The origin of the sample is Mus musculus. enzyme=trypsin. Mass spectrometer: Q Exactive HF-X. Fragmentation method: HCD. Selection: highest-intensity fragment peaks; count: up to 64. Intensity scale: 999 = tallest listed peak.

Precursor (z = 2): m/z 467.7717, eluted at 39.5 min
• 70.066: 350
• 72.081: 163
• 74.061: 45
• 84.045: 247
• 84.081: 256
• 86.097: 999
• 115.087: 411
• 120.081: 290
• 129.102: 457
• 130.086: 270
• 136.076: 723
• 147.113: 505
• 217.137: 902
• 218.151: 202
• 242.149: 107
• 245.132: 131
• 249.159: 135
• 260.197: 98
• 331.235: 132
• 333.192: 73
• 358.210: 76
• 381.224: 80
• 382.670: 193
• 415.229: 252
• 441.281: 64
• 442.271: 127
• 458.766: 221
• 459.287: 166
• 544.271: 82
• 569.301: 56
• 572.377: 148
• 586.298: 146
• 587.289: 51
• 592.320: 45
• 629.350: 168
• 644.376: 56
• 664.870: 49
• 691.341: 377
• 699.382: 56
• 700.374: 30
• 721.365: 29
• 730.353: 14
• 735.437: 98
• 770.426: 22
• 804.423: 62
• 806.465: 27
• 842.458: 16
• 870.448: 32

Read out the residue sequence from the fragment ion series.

The 2+ precursor at m/z 467.7717 corresponds to a neutral mass of 933.529 Da.

y series, C-terminal residue first, counted from water plus a proton (19.018):
y1 147.113: +128.095 = K
y2 218.151: +71.038 = A
y3 331.235: +113.084 = L/I
y4 459.287: +128.052 = Q
y5 572.377: +113.090 = L/I
y6 735.437: +163.060 = Y
y7 806.465: +71.028 = A
From the end of the y ladder to the whole peptide (MH+): 128.07 = Q

For the matched peptide, QAYIQLAK, the calculated mass is 933.528 Da. The masses do not tell L from I, so that choice is not read from the ladders.

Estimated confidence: 0.99
Fragment matches:
147.11	y1 +K
218.15	y2 +A
331.24	y3 +L
459.29	y4 +Q
572.38	y5 +I
735.44	y6 +Y
806.47	y7 +A
129.10	y1-H2O
130.09	y1-NH3
441.28	y4-H2O
442.27	y4-NH3
586.30	b5-H2O
587.29	b5-NH3
699.38	b6-H2O
700.37	b6-NH3
770.43	b7-H2O
458.77	precursor-H2O++
242.15	internal IQ
84.05	Imm-Q-NH3
84.08	Imm-K-NH3
86.10	Imm-L/I
136.08	Imm-Y
Likely interfering peptide: MIFEGPNK/2 at m/z 468.24, with b2 245.13, y3 358.21, y4 415.23, y5 544.27, y6 691.34, y7 804.42